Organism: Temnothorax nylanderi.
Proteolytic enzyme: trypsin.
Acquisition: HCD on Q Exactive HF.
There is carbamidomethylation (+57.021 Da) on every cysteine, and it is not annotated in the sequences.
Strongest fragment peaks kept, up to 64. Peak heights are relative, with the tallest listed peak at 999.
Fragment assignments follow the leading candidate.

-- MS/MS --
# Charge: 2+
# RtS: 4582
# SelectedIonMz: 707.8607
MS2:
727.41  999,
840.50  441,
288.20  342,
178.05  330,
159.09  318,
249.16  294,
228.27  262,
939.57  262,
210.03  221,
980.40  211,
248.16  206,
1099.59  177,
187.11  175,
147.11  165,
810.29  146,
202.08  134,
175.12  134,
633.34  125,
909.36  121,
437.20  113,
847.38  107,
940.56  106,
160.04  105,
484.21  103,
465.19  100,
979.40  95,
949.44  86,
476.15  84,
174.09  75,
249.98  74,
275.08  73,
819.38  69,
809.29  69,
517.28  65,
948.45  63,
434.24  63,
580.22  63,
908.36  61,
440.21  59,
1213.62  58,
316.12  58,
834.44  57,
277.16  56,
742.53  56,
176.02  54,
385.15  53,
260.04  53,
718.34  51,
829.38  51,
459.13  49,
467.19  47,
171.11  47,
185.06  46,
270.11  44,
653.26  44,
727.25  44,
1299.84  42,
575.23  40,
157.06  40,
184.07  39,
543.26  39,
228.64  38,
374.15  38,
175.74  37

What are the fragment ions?
y1	175.12
y2	288.20
y4	517.28
y6	727.41
y7	840.50
y8	939.57
y9	1099.59
y10	1213.62
b2	202.08
b3	316.12
b4	476.15
b5	575.23
b2-H2O	184.07
b2-NH3	185.06
b4-NH3	459.13
a2	174.09
internal NCV	374.15
internal PIND	440.21

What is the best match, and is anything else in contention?
NSNCVLPINDIR
Estimated confidence: 0.99

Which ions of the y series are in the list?
y1, y2, y4, y6, y7, y8, y9 and y10.

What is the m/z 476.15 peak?
The ion b4 gives the peak at m/z 476.15; it corresponds to the first 4 residues (NSNC), charge 1+.